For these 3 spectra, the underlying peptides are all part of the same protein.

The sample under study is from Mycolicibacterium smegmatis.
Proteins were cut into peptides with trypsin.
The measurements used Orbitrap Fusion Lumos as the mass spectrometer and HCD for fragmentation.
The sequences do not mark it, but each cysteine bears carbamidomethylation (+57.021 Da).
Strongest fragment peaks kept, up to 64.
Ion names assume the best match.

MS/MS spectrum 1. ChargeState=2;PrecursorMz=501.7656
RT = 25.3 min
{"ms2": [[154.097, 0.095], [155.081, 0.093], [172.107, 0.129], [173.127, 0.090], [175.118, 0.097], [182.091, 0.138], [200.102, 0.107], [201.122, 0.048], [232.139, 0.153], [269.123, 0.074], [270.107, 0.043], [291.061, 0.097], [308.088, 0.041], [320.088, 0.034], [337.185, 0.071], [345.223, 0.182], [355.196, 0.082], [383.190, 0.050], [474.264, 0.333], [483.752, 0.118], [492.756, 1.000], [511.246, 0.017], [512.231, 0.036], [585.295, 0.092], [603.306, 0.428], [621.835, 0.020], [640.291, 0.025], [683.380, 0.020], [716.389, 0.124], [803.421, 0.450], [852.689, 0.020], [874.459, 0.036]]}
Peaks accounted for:
a2+: 172.107
internal SL-CO: 173.127
y1+: 175.118
b2-H2O+: 182.091
b2+: 200.102
internal SL: 201.122
y2+: 232.139
b3-H2O+: 269.123
b3-NH3+: 270.107
y3+: 345.223
b4-NH3+: 383.190
y4+: 474.264
precursor-H2O++: 492.756
b5-H2O+: 511.246
b5-NH3+: 512.231
y5-H2O+: 585.295
y5+: 603.306
b6-H2O+: 640.291
y6+: 716.389
y7+: 803.421
y8+: 874.459
Proposed sequence: QASLEELGR (very strong)

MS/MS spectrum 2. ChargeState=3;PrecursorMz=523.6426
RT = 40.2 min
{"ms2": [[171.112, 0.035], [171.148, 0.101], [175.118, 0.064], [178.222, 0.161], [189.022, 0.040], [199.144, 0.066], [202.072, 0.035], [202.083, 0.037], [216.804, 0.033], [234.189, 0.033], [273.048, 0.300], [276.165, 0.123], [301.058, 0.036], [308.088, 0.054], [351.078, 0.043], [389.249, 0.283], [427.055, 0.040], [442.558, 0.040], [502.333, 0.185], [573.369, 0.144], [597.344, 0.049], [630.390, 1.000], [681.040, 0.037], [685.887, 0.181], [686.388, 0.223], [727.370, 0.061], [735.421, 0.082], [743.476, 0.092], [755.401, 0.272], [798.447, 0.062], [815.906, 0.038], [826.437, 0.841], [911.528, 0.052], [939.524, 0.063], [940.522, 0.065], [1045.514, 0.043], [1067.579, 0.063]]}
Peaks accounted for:
internal IG: 171.112
a2+: 171.148
y1+: 175.118
b2+: 199.144
y2+: 276.165
y3+: 389.249
y4+: 502.333
y5+: 573.369
y6+: 630.390
y13++: 685.887
y13++ M+1: 686.388
y14++: 735.421
y7+: 743.476
b7+: 755.401
a8+: 798.447
b8+: 826.437
a9+: 911.528
b9+: 939.524
b9+ M+1: 940.522
b11+: 1067.579
Proposed sequence: VVVRDGEAIGALLTR (very strong)

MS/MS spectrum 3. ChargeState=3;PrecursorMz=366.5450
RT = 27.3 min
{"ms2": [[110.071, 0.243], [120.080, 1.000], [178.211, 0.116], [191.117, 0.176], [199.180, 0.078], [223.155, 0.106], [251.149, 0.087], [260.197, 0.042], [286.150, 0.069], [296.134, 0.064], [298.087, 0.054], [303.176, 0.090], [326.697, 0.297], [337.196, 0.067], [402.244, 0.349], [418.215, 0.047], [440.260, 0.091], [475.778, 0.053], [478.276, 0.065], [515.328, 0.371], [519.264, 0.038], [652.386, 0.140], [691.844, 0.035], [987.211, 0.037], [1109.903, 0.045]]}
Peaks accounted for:
immonium H: 110.071
immonium F: 120.080
a2+: 191.117
internal LH-CO: 223.155
internal LH: 251.149
y3-NH3+: 286.150
y3+: 303.176
y6++: 326.697
y4+: 402.244
y9++: 440.260
y10++: 475.778
y5+: 515.328
y6+: 652.386
Proposed sequence: FAGGLHIVAGR (very strong)

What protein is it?
Probable cell division protein WhiA (whiA, A0QWV9).

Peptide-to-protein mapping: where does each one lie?
FAGGLHIVAGR (32-42), VVVRDGEAIGALLTR (184-198), QASLEELGR (273-281).

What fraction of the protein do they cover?
The peptides include 35 of the 327 residues of the protein (11%).